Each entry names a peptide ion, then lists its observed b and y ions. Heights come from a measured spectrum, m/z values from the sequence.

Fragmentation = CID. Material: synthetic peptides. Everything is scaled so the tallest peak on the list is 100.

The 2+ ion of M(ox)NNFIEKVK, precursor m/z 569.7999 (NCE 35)
992.487, int 100 (b8)
616.403, int 73 (y5)
503.319, int 67 (y4)
877.514, int 64 (y7)
523.197, int 60 (b4)
374.276, int 59 (y3)
763.471, int 59 (y6)
765.324, int 41 (b6)
246.181, int 35 (y2)
262.086, int 30 (b2)
496.282, int 29 (y8++)
496.747, int 29 (b8++)
376.129, int 28 (b3)
636.281, int 27 (b5)
439.261, int 27 (y7++)
991.557, int 23 (y8)
893.419, int 18 (b7)
447.213, int 6 (b7++)
382.239, int 4 (y6++)
252.163, int 1 (y4++)

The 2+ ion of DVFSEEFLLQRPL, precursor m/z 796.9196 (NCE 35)
682.846, int 100 (b11++)
1364.684, int 75 (b11)
1080.525, int 25 (b9)
513.314, int 18 (y4)
626.398, int 18 (y5)
967.441, int 18 (b8)
385.256, int 18 (y3)
1208.583, int 14 (b10)
229.155, int 9 (y2)
854.357, int 6 (b7)
739.406, int 6 (y12++)
739.482, int 6 (y6)
689.872, int 4 (y11++)
886.551, int 4 (y7)
707.288, int 4 (b6)
1015.594, int 3 (y8)
731.372, int 2 (b12++)
1231.668, int 1 (y10)
362.171, int 1 (b3)
1144.636, int 1 (y9)
578.246, int 1 (b5)
449.203, int 1 (b4)
1378.737, int 1 (y11)
370.245, int 1 (y6++)
572.822, int 1 (y9++)
508.300, int 1 (y8++)

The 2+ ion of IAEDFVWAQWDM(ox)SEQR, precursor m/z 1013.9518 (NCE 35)
1352.569, int 100 (y10)
1166.490, int 91 (y9)
967.394, int 70 (y7)
1095.452, int 64 (y8)
781.315, int 44 (y6)
861.414, int 32 (b7)
932.451, int 28 (b8)
675.335, int 26 (b6)
1060.510, int 26 (b9)
1246.589, int 22 (b10)
1451.637, int 17 (y11)
519.252, int 14 (y4)
666.288, int 14 (y5)
1508.651, int 10 (b12)
921.891, int 10 (y14++)
1361.616, int 8 (b11)
576.266, int 5 (b5)
548.230, int 4 (y8++)
432.220, int 4 (y3)
303.178, int 4 (y2)
1598.706, int 3 (y12)
1724.726, int 3 (b14)
1852.785, int 3 (b15)
429.198, int 3 (b4)
1595.683, int 3 (b13)
857.370, int 3 (y13++)
799.856, int 2 (y12++)
1713.733, int 2 (y13)
726.322, int 1 (y11++)
314.171, int 1 (b3)
957.410, int 1 (y15++)
1842.775, int 1 (y14)

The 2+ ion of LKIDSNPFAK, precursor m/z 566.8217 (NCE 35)
891.457, int 100 (y8)
778.373, int 41 (y7)
510.280, int 33 (y9++)
242.186, int 22 (b2)
663.346, int 17 (y6)
355.270, int 11 (b3)
470.297, int 8 (b4)
462.271, int 7 (y4)
986.531, int 6 (b9)
915.493, int 3 (b8)
671.372, int 3 (b6)
576.314, int 2 (y5)
218.150, int 1 (y2)
1019.552, int 1 (y9)
365.218, int 1 (y3)
389.690, int 1 (y7++)
493.769, int 1 (b9++)
768.425, int 1 (b7)
446.232, int 1 (y8++)
458.250, int 1 (b8++)
336.190, int 1 (b6++)
288.661, int 1 (y5++)
332.177, int 1 (y6++)
279.168, int 1 (b5++)

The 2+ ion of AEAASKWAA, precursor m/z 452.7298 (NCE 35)
704.373, int 100 (y7)
201.087, int 50 (b2)
408.206, int 43 (b8++)
562.298, int 36 (y5)
633.336, int 30 (y6)
272.124, int 22 (b3)
343.161, int 21 (b4)
815.405, int 18 (b8)
744.367, int 14 (b7)
430.193, int 9 (b5)
475.266, int 9 (y4)
347.171, int 5 (y3)
558.288, int 5 (b6)
161.092, int 4 (y2)
417.211, int 4 (y8++)
352.690, int 4 (y7++)
372.687, int 3 (b7++)
833.415, int 1 (y8)
317.171, int 1 (y6++)
279.648, int 1 (b6++)
238.137, int 1 (y4++)

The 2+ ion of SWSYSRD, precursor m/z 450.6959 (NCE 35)
627.273, int 100 (y5)
274.119, int 69 (b2)
540.241, int 11 (y4)
384.177, int 8 (b6++)
377.178, int 7 (y3)
361.151, int 6 (b3)
407.180, int 3 (y6++)
767.347, int 2 (b6)
290.146, int 1 (y2)
524.214, int 1 (b4)
611.246, int 1 (b5)
134.045, int 1 (y1)
813.353, int 1 (y6)
314.140, int 1 (y5++)

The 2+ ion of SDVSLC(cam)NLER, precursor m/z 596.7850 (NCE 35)
891.435, int 100 (y7)
691.319, int 100 (y5)
495.755, int 69 (y8++)
804.403, int 41 (y6)
531.289, int 23 (y4)
304.162, int 22 (y2)
502.251, int 19 (b5)
302.135, int 18 (b3)
889.408, int 13 (b8)
389.167, int 13 (b4)
1018.451, int 13 (b9)
662.281, int 9 (b6)
990.504, int 8 (y8)
417.246, int 7 (y3)
175.119, int 5 (y1)
203.066, int 4 (b2)
446.221, int 4 (y7++)
402.705, int 3 (y6++)
776.324, int 3 (b7)
553.269, int 3 (y9++)
346.163, int 1 (y5++)

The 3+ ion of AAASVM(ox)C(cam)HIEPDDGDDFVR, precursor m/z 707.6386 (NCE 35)
954.399, int 100 (y16++)
989.917, int 91 (y17++)
518.223, int 73 (y9++)
861.348, int 70 (y14++)
1035.438, int 58 (y9)
910.883, int 47 (y15++)
543.739, int 47 (b10++)
1086.471, int 38 (b10)
823.358, int 15 (y7)
787.831, int 13 (y13++)
536.283, int 11 (y4)
421.256, int 8 (y3)
274.187, int 7 (y2)
957.428, int 6 (b9)
651.310, int 6 (y5)
938.385, int 5 (y8)
649.779, int 5 (b12++)
1164.480, int 4 (y10)
301.151, int 4 (b4)
400.219, int 3 (b5)
639.286, int 3 (y11++)
214.119, int 3 (b3)
547.254, int 3 (b6)
844.344, int 3 (b8)
592.265, int 3 (b11++)
582.744, int 3 (y10++)
1025.436, int 2 (y18++)
793.317, int 2 (b15++)
924.364, int 2 (b17++)
479.218, int 2 (b9++)
326.158, int 1 (y5++)
412.183, int 1 (y7++)
1277.564, int 1 (y11)
469.696, int 1 (y8++)
735.803, int 1 (b14++)
708.331, int 1 (y6)
211.132, int 1 (y3++)
1414.623, int 1 (y12)
1298.550, int 1 (b12)
1470.599, int 1 (b14)
707.285, int 1 (b7)
707.292, int 1 (b13++)
707.815, int 1 (y12++)
1574.654, int 1 (y13)
1183.523, int 1 (b11)

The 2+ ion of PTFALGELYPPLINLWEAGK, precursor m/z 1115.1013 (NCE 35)
1237.694, int 100 (y11)
992.509, int 39 (b9)
1400.757, int 28 (y12)
829.445, int 14 (b8)
1513.841, int 7 (y13)
1699.905, int 6 (y15)
716.361, int 6 (b7)
817.420, int 4 (y7)
1140.641, int 4 (y10)
930.504, int 3 (y8)
530.297, int 3 (b5)
1642.884, int 3 (y14)
1412.782, int 2 (b13)
1089.562, int 2 (b10)
1299.698, int 1 (b12)
1639.909, int 1 (b15)
1812.990, int 1 (y16)
417.213, int 1 (b4)
590.293, int 1 (y5)
1526.825, int 1 (b14)
1955.031, int 1 (b17)
1825.989, int 1 (b16)
703.377, int 1 (y6)
587.319, int 1 (b6)
619.351, int 1 (y11++)
404.214, int 1 (y4)
821.946, int 1 (y14++)
1043.588, int 1 (y9)
1884.027, int 1 (y17)
757.424, int 1 (y13++)
1016.051, int 1 (y18++)
850.456, int 1 (y15++)
1066.575, int 1 (y19++)
942.517, int 1 (y17++)
346.176, int 1 (b3)
906.998, int 1 (y16++)

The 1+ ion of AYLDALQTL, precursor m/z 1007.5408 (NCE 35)
647.340, int 100 (b6)
775.398, int 93 (b7)
876.446, int 89 (b8)
534.256, int 27 (b5)
773.440, int 12 (y7)
660.356, int 9 (y6)
463.219, int 7 (b4)
474.292, int 6 (y4)
545.329, int 4 (y5)
361.208, int 3 (y3)
348.192, int 1 (b3)

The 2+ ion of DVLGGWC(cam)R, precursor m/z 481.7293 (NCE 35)
374.682, int 100 (y6++)
635.272, int 93 (y5)
748.356, int 66 (y6)
215.103, int 39 (b2)
328.187, int 29 (b3)
578.250, int 21 (y4)
385.208, int 11 (b4)
521.229, int 10 (y3)
442.230, int 6 (b5)
335.150, int 6 (y2)
788.340, int 5 (b7)
628.309, int 5 (b6)
424.216, int 3 (y7++)
175.119, int 2 (y1)
318.140, int 1 (y5++)

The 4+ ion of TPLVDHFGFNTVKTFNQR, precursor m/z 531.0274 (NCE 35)
674.018, int 100 (y17+++)
486.921, int 71 (y12+++)
729.878, int 68 (y12++)
570.950, int 55 (y14+++)
656.344, int 54 (y11++)
519.940, int 48 (b14+++)
665.337, int 34 (y5)
627.833, int 26 (y10++)
603.973, int 26 (y15+++)
507.756, int 24 (b9++)
663.346, int 22 (b6)
793.432, int 18 (y6)
199.108, int 18 (b2)
405.711, int 17 (b7++)
417.220, int 15 (y3)
554.299, int 14 (y9++)
332.177, int 12 (b6++)
397.219, int 12 (y6++)
615.301, int 12 (b11++)
312.192, int 12 (b3)
855.921, int 11 (y14++)
497.277, int 11 (y8++)
446.754, int 11 (y7++)
564.289, int 9 (y4)
333.172, int 9 (y5++)
434.222, int 9 (b8++)
411.260, int 8 (b4)
798.408, int 4 (y13++)
175.119, int 4 (y1)
526.287, int 4 (b5)
486.258, int 3 (b13+++)
303.178, int 3 (y2)
437.898, int 3 (y11+++)
905.455, int 3 (y15++)
298.171, int 2 (y7+++)
810.414, int 2 (b7)
282.648, int 2 (y4++)
892.500, int 2 (y7)
779.407, int 1 (b14++)
867.436, int 1 (b8)
993.548, int 1 (y8)
209.114, int 1 (y3++)
265.149, int 1 (y6+++)
1014.504, int 1 (b9)
1328.663, int 1 (b12)
1128.547, int 1 (b10)
1311.680, int 1 (y11)
1229.595, int 1 (b11)
1107.591, int 1 (y9)
152.092, int 1 (y2++)